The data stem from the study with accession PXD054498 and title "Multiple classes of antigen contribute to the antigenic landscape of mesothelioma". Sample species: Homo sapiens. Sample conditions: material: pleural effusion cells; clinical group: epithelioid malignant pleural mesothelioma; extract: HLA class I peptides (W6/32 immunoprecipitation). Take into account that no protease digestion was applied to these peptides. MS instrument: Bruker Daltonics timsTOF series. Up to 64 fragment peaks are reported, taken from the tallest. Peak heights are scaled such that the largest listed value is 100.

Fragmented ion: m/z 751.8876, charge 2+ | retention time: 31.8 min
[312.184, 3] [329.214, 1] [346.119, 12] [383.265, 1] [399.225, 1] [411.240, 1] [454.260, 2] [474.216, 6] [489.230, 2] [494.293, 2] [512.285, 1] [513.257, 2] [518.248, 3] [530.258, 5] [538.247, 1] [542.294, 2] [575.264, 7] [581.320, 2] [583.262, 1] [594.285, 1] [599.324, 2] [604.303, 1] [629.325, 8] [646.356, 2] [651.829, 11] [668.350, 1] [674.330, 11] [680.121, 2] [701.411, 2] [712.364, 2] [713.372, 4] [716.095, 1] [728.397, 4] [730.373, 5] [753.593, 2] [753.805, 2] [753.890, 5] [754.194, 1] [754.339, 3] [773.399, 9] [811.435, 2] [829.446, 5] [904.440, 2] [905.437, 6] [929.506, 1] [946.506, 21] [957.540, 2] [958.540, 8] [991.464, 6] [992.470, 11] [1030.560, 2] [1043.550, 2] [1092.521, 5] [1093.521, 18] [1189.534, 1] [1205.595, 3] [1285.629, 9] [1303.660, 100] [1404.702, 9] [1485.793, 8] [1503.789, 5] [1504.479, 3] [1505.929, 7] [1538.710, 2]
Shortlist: {"VTPLTSMVVTKPDD": 0.99}
PTMs: none | Chemical formula: C65H111N15O23S | Calculated mass: 1501.7698 Da | Precursor mass error: -6.1 ppm | Matched intensity: 32% | Bond coverage: 10 of 13 | Protein: Inter-alpha-trypsin inhibitor heavy chain H4 (ITIH4, Q14624) | Residues: 585-598 | Protein's organism: Homo sapiens | Observed mass: 1501.761 Da
Explained peaks:
internal TPL 312.184
internal VTK 329.214
y3 346.119
internal PLTS 399.225
y4 474.216
b5-H2O 494.293
internal PLTSM 530.258
y10-NH3^2 538.247
y5 575.264
b6-H2O 581.320
b6 599.324
internal PLTSMV 629.325
y12^2 651.829
y6 674.330
b7-H2O 712.364
b7 730.373
y7 773.399
b8-H2O 811.435
b8 829.446
y8 904.440
y9 991.464
y10 1092.521
y11 1205.595
y12-NH3 1285.629